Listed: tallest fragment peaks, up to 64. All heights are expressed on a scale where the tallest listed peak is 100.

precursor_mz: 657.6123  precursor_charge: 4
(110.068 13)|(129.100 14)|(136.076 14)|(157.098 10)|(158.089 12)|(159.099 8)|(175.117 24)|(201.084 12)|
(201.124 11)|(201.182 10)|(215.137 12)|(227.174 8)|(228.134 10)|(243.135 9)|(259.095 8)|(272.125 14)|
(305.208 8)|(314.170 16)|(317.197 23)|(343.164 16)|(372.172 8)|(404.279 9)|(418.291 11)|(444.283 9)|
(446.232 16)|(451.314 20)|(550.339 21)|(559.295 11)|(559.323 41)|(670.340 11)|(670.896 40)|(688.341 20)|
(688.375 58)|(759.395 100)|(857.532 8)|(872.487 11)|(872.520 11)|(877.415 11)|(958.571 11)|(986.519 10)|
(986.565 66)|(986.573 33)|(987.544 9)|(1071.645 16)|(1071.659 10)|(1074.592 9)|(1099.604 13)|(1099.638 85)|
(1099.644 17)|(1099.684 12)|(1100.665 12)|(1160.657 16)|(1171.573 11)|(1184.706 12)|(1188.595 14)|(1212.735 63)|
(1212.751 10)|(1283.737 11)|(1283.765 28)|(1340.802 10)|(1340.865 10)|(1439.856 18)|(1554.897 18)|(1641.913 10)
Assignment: (+304.21)-RPGLEELLAGVDSNLAELEAAR (prob. 0.99)
Theoretical neutral mass: 2626.4233 Da
Precursor error: -1.2 ppm
Bond coverage: 16 of 21
Protein: RING-type E3 ubiquitin transferase (TRIM56, A0ABI7W8R6)
Organism: Felis catus
Interpreted peaks: [(759.40, "y7"), (986.57, "b6"), (1212.74, "b8"), (688.38, "y6"), (559.32, "y5"), (670.90, "b10++"), (1283.77, "b9"), (175.12, "y1"), (317.20, "y3"), (1554.90, "b12"), (1439.86, "b11"), (1099.64, "b7"), (314.17, "internal LAE"), (343.16, "internal AGVD"), (1071.65, "a7"), (446.23, "y4"), (272.13, "internal GVD"), (1188.60, "y11"), (215.14, "internal LE-CO"), (1171.57, "y11-NH3"), (958.57, "a6"), (670.34, "y6-H2O"), (872.49, "y8"), (986.52, "y9"), (1340.80, "b10"), (228.13, "internal NL"), (157.10, "internal GV"), (1641.91, "b13"), (243.14, "internal LE"), (259.10, "internal EE"), (857.53, "b5"), (159.10, "y3++"), (227.17, "internal LL")]

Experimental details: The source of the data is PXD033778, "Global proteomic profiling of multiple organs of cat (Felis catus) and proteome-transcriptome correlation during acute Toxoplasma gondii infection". The sample material stems from Felis catus. Recorded for this sample: time: 7 days post-infection. Enzymatic digestion was performed using trypsin. The measurements were made on TripleTOF 5600.